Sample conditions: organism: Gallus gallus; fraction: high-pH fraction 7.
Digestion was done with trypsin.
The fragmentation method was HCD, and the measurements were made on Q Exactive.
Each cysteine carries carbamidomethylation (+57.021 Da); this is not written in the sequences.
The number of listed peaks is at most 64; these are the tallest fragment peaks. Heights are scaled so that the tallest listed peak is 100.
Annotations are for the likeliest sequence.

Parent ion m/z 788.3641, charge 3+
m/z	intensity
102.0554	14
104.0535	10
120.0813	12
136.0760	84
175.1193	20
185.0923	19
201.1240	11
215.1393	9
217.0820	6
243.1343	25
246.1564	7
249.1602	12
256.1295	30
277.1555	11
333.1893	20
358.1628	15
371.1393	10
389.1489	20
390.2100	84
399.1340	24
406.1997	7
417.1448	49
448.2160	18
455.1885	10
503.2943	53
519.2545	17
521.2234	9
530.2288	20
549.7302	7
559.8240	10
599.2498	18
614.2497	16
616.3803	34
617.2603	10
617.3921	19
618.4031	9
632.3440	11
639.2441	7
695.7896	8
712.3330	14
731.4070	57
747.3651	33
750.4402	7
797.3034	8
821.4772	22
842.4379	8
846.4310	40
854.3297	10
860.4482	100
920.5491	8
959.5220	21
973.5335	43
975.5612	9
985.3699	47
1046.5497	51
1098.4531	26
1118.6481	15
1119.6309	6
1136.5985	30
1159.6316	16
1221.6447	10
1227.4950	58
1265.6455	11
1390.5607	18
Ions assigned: y1 +R (175.1193), y2 +A (246.1564), y3 +S (333.1893), y4 +G (390.2100), y5 +I (503.2943), y6 +L (616.3803), y7 +D (731.4070), y8 +E (860.4482), y9 +L (973.5335), y10 +Y (1136.5985), y11 +E (1265.6455), b7 (797.3034), b8 +G (854.3297), b9 +M (985.3699), b10 +L (1098.4531), b10^2+ (549.7302), b11 +E (1227.4950), b11^2+ (614.2497), b12 +Y (1390.5607), b12^2+ (695.7896), y8-H2O (842.4379), int(LE-CO) (215.1393), int(LE) (243.1343), int(YL-CO) (249.1602), int(YL) (277.1555), int(LED) (358.1628), int(LEY) (406.1997), int(YLED) (521.2234), immonium E (102.0554), immonium M (104.0535), immonium Y (136.0760)
Match: GQTEHDEGMLEYLEDLIGSAR
Assignment confidence: 99%
Chemical formula: C99H155N27O38S
Share of listed intensity explained: 60%
Species: Gallus gallus
Residues the ladder does not order: G1-E7